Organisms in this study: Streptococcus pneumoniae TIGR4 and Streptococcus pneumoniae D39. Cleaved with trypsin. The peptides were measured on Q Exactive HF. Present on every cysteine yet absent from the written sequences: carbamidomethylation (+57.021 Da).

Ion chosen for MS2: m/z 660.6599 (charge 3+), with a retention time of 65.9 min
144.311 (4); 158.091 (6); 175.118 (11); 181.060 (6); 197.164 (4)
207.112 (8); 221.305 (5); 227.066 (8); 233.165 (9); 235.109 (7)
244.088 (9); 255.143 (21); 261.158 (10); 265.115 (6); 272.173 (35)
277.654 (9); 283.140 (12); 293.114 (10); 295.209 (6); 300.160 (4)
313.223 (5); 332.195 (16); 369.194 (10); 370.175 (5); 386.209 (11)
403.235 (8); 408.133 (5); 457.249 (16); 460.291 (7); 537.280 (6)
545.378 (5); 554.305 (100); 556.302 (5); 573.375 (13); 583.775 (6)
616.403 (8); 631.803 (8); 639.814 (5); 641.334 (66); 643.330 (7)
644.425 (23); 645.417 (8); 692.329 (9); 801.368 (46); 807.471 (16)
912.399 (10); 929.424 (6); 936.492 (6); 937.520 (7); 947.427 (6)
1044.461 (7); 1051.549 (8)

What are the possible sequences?
KLAFLAYEDQCSPANPR
Certainty: 0.99
Lower-ranked matches: none

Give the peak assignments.
175.118 = y1, 272.173 = y2, 386.209 = y3, 457.249 = y4, 554.305 = y5, 277.654 = y5++, 641.334 = y6, 801.368 = y7, 929.424 = y8, 1044.461 = y9, 313.223 = b3, 460.291 = b4, 573.375 = b5, 644.425 = b6, 807.471 = b7, 1051.549 = b9, 158.091 = y1-NH3, 255.143 = y2-NH3, 369.194 = y3-NH3, 537.280 = y5-NH3, 912.399 = y8-NH3, 295.209 = b3-H2O, 545.378 = a5, 207.112 = AY-CO internal, 233.165 = FL-CO internal, 235.109 = AY internal, 261.158 = FL internal, 283.140 = PAN internal, 293.114 = YE internal, 332.195 = LAF internal, 403.235 = AFLA internal

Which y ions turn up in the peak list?
y1, y2, y3, y4, y5, y6, y7, y8 and y9.

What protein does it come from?
Aldehyde-alcohol dehydrogenase (adhE, A0A0H2URT2, Streptococcus pneumoniae), residues 841 to 857.

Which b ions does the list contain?
b3, b4, b5, b6, b7 and b9.